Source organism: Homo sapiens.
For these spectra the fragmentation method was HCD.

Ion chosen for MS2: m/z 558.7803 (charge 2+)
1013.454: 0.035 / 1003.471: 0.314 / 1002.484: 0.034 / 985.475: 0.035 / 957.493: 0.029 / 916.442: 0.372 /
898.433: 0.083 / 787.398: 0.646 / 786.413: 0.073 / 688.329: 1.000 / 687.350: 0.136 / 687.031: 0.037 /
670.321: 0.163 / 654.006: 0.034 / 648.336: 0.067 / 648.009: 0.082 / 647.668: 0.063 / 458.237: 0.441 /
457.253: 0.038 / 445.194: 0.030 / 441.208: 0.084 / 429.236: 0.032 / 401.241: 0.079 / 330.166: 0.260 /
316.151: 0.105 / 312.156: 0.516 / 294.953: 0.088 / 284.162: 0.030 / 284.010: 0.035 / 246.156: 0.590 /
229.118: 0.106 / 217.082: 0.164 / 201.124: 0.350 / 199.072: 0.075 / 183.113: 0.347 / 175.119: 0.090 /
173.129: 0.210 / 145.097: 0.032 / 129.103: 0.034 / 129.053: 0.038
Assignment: LSEVETPN[+0.9840]AR [0.99]
Modifications: deamidation on N8; Precursor error: +0.2 ppm; Cleavages seen: 7 of 9; Protein match: Decapping and exoribonuclease protein (DXO, O77932); Position in protein: 162-171; Species: Homo sapiens; Precursor neutral mass: 1115.546 Da; Order not shown by the fragments: E5-T6, P7-N8
Assigned peaks:
1013.454: 0.035 [unknown] / 1003.471: 0.314 [y9] / 1002.484: 0.034 [unknown] / 985.475: 0.035 [unknown] / 957.493: 0.029 [unknown] / 916.442: 0.372 [y8] /
898.433: 0.083 [y8-H2O] / 787.398: 0.646 [y7] / 786.413: 0.073 [unknown] / 688.329: 1.000 [y6] / 687.350: 0.136 [unknown] / 687.031: 0.037 [unknown] /
670.321: 0.163 [y6-H2O] / 654.006: 0.034 [unknown] / 648.336: 0.067 [unknown] / 648.009: 0.082 [unknown] / 647.668: 0.063 [unknown] / 458.237: 0.441 [y4] /
457.253: 0.038 [unknown] / 445.194: 0.030 [int(SEVE)] / 441.208: 0.084 [y4-NH3] / 429.236: 0.032 [b4] / 401.241: 0.079 [a4] / 330.166: 0.260 [b3] /
316.151: 0.105 [int(SEV)] / 312.156: 0.516 [b3-H2O] / 294.953: 0.088 [unknown] / 284.162: 0.030 [unknown] / 284.010: 0.035 [unknown] / 246.156: 0.590 [y2] /
229.118: 0.106 [int(EV)] / 217.082: 0.164 [int(SE)] / 201.124: 0.350 [b2] / 199.072: 0.075 [int(SE-H2O)] / 183.113: 0.347 [b2-H2O] / 175.119: 0.090 [y1] /
173.129: 0.210 [a2] / 145.097: 0.032 [unknown] / 129.103: 0.034 [unknown] / 129.053: 0.038 [unknown]